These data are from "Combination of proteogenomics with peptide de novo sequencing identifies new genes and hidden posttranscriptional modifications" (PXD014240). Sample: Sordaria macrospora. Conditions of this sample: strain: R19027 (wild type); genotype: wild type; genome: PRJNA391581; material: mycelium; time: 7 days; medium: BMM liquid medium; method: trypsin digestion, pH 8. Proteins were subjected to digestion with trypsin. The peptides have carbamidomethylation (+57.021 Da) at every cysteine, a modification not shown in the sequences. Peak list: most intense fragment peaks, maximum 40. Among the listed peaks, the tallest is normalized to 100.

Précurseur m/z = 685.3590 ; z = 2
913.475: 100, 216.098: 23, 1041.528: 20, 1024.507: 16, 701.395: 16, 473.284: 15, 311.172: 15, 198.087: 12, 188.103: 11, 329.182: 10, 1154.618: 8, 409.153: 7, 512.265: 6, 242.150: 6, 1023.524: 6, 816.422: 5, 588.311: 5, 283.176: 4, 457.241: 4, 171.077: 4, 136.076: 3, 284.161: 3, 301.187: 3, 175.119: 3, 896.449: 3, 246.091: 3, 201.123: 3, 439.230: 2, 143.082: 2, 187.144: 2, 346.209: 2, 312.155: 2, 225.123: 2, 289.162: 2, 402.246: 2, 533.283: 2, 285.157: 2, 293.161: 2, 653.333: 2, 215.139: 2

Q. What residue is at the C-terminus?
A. R (arginine).

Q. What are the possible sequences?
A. NTIQPDLDALNR, probability 0.99

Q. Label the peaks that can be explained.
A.
- y1+, 175.119
- internal TI-CO, 187.144
- a2+, 188.103
- b2-H2O+, 198.087
- internal TI, 215.139
- b2+, 216.098
- internal IQ, 242.150
- y2+, 289.162
- a3+, 301.187
- b3-H2O+, 311.172
- b3-NH3+, 312.155
- b3+, 329.182
- y3+, 402.246
- b4-H2O+, 439.230
- b4+, 457.241
- y4+, 473.284
- y9-H2O++, 512.265
- y5+, 588.311
- y6+, 701.395
- y7+, 816.422
- y8-NH3+, 896.449
- y8+, 913.475
- y9-H2O+, 1023.524
- y9-NH3+, 1024.507
- y9+, 1041.528
- y10+, 1154.618

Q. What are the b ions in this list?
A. b2, b3 and b4.

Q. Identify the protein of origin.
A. Uncharacterized protein (SMACR_08074, A0A8S8ZPF5), residues 403 to 414.

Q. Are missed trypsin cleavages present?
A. The peptide contains none.